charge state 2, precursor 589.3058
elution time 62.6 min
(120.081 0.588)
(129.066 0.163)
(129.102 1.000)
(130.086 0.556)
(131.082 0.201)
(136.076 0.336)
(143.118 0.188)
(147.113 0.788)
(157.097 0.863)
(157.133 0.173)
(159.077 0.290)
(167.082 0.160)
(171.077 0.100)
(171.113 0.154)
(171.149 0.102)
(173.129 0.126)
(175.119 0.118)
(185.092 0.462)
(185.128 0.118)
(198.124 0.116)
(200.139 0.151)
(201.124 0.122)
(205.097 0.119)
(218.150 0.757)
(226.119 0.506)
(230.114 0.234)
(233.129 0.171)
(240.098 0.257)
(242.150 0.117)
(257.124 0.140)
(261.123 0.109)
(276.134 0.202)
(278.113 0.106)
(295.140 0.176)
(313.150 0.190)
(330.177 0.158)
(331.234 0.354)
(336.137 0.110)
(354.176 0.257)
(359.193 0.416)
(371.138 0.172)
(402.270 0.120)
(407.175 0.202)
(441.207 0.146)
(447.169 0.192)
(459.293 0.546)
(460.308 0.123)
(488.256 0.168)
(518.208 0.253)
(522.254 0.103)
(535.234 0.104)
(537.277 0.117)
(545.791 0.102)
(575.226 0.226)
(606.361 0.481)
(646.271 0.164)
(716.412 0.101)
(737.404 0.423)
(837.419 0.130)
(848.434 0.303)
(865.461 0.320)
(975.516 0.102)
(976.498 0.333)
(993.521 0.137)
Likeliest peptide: SPQQMFGAIAK
Assignment confidence: 99%
Theoretical neutral mass: 1176.5961 Da; Precursor error: +0.8 ppm; Share of listed intensity explained: 71%; Bond coverage: 10 of 10
What each peak is:
120.081,immonium F
129.066,GA internal
129.102,y1-18
130.086,y1-17
147.113,y1
157.097,a2
157.133,AI-28 internal
167.082,b2-18
185.092,b2
185.128,AI internal
198.124,PQ-28 internal
200.139,y2-18
201.124,y2-17
205.097,FG internal
218.150,y2
226.119,PQ internal
242.150,GAI internal
257.124,QQ internal
276.134,FGA internal
295.140,b3-18
313.150,b3
331.234,y3
336.137,MFG internal
354.176,PQQ internal
402.270,y4
407.175,QMF internal
441.207,b4
459.293,y5
535.234,QQMF internal
537.277,y10-17^2+
545.791,y10^2+
606.361,y6
737.404,y7
848.434,y8-17
865.461,y8
976.498,y9-17
993.521,y9

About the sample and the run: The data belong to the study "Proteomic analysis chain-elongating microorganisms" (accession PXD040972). Experimental condition: organism: Clostridium kluyveri-dominated enrichment culture; material: cell pellet; medium: mineral medium. Digest: trypsin. The mass spectrometer used was Q Exactive, with HCD as the fragmentation method.